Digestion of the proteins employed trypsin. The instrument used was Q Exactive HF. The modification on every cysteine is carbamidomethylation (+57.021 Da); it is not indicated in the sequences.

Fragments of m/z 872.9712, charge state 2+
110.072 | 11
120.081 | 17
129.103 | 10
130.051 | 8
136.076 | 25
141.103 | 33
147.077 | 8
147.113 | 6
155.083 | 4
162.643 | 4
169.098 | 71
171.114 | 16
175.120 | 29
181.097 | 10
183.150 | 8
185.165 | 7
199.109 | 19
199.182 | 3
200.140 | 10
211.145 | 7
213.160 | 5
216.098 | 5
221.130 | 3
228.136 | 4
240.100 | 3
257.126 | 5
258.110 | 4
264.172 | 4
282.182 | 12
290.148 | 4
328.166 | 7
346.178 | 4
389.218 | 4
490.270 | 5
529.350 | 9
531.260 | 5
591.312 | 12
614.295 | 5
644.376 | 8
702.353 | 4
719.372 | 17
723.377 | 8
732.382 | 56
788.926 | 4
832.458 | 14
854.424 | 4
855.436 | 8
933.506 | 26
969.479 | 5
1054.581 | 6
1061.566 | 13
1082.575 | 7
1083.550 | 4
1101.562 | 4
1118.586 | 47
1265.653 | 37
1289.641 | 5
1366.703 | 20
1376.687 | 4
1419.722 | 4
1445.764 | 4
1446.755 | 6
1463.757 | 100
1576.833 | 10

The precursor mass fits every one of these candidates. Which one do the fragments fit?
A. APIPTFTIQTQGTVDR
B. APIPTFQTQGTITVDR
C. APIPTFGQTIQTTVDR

The answer is C.

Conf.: 0.99
Ion assignments: 1463.757 is y13; 169.098 is b2; 732.382 is y13++; 1118.586 is y10; 1265.653 is y11; 141.103 is a2; 175.120 is y1; 933.506 is y8; 1366.703 is y12; 199.109 is int(PT); 719.372 is y6; 120.081 is imm F; 171.114 is int(PT-CO); 832.458 is y7; 1061.566 is y9; 591.312 is y5; 282.182 is b3; 181.097 is int(PT-H2O); 1576.833 is y14; 183.150 is int(PI-CO); 723.377 is y13-H2O++; 328.166 is int(PTF-H2O); 211.145 is int(PI); 531.260 is int(PTFGQ); 490.270 is y4; 264.172 is b3-H2O; 346.178 is int(PTF); 788.926 is y14++; 1101.562 is y10-NH3; 290.148 is y2; 389.218 is y3